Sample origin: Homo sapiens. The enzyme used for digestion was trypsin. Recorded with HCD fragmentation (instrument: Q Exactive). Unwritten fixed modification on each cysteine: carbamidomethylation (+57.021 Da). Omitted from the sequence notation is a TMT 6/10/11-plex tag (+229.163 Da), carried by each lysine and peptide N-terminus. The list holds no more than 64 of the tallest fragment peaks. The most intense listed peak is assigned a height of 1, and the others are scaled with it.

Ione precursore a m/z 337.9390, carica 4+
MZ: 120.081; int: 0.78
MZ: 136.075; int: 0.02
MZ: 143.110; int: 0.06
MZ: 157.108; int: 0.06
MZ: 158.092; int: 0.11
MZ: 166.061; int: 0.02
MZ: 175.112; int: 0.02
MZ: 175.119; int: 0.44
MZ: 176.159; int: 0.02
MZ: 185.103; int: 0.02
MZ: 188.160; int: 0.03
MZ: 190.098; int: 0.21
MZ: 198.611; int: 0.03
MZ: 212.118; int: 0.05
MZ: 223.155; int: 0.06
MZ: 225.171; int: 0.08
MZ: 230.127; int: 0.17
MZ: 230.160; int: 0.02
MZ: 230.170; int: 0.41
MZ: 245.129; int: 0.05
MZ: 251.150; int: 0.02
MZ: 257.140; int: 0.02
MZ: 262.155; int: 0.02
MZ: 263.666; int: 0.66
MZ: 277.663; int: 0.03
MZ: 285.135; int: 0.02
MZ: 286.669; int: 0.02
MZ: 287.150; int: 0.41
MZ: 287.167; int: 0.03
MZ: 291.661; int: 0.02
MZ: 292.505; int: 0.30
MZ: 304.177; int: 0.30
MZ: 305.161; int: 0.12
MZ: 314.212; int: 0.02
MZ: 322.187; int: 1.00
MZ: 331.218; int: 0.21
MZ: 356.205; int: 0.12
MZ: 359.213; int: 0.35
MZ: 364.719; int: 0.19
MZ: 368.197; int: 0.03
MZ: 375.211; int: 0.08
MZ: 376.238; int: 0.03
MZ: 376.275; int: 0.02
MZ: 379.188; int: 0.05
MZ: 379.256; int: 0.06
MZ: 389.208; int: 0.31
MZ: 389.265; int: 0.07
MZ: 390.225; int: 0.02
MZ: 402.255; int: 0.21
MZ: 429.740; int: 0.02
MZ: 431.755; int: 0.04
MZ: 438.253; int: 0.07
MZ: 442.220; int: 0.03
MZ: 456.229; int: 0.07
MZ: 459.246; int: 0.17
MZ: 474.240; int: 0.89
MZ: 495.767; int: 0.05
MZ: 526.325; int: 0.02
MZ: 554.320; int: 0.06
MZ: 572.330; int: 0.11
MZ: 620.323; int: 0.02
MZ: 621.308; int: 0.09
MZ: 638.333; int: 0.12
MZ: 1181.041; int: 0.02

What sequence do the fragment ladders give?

The precursor, m/z 337.9390 with charge state 4+, has neutral mass 1347.727 Da.

y-ion series, C-terminus onward, starting at 19.018 (water plus a proton):
y1 175.119: +156.101 = R
y2 322.187: +147.068 = F
y3 459.246: +137.059 = H
y4 572.330: +113.084 = L/I
Gap between the last y ion and the whole peptide (MH+): 776.40 = an unassigned stretch

b ladder (N-terminus first), start = proton (1.007):
b1 359.213: +358.206 = E with the terminal +229.16
b2 474.240: +115.027 = D
b3 621.308: +147.068 = F

b 621.308 plus y 572.330 differs from the neutral mass plus two protons by 156.10 = R

The matched peptide is EDFRLHFR, calculated mass 1347.725 Da. Telling L from I takes more than these masses.

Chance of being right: 0.99
Interpreted peaks: 120.08 [imm(F)], 157.11 [y1-18], 158.09 [y1-17], 175.12 [y1], 223.16 [int LH-28], 230.13 [y3(2+)], 230.17 [cleaved tag], 251.15 [int LH], 257.14 [int HF-28], 285.14 [int HF], 286.67 [y4(2+)], 292.51 [y6(3+)], 304.18 [y2-18], 305.16 [y2-17], 322.19 [y2], 331.22 [a1], 356.21 [y5-17(2+)], 359.21 [b1], 364.72 [y5(2+)], 389.21 [b4(2+)], 429.74 [y6-17(2+)], 438.25 [y6(2+)], 442.22 [y3-17], 456.23 [b2-18], 459.25 [y3], 474.24 [b2], 495.77 [y7(2+)], 554.32 [y4-18], 572.33 [y4], 621.31 [b3]